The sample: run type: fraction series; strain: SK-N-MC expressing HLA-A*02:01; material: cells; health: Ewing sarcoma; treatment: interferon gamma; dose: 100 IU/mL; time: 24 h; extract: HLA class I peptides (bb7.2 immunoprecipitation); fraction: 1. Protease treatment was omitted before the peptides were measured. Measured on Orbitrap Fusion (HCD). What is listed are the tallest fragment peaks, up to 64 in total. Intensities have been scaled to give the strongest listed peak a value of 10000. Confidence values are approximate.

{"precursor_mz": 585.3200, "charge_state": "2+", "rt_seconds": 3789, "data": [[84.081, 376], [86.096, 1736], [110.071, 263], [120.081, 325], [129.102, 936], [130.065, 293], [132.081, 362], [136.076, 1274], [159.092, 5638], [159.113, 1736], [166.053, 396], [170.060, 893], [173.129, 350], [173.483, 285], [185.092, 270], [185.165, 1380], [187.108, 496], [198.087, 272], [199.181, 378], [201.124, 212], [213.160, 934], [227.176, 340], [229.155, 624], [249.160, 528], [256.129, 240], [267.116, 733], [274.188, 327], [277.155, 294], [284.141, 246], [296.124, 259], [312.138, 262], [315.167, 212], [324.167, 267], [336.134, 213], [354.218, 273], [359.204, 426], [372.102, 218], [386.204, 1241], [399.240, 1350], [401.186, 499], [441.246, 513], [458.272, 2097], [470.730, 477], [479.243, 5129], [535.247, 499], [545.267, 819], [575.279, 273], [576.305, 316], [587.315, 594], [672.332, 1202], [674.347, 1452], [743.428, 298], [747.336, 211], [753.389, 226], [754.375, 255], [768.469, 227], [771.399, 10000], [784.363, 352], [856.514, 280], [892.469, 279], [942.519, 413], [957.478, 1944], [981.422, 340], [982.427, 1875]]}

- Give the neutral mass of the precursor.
  Taking the proton mass 1.00728 off the m/z and then multiplying by 2 gives 1168.625 Da.

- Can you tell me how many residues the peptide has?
  10 residues long.

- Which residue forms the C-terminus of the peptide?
  Valine [V].

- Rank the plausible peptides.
  LVWPSEPSRV (prob. 99%)

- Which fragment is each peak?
  L/I immonium (86.096) | W immonium (159.092) | int(PS) (185.092) | a2 (185.165) | b2 (213.160) | y2 (274.188) | int(WP) (284.141) | y7^2 (386.204) | b3 (399.240) | y4-NH3 (441.246) | y4 (458.272) | y8-NH3^2 (470.730) | y8^2 (479.243) | y5 (587.315) | y6 (674.347) | y7-H2O (753.389) | y7-NH3 (754.375) | y7 (771.399) | y8 (957.478)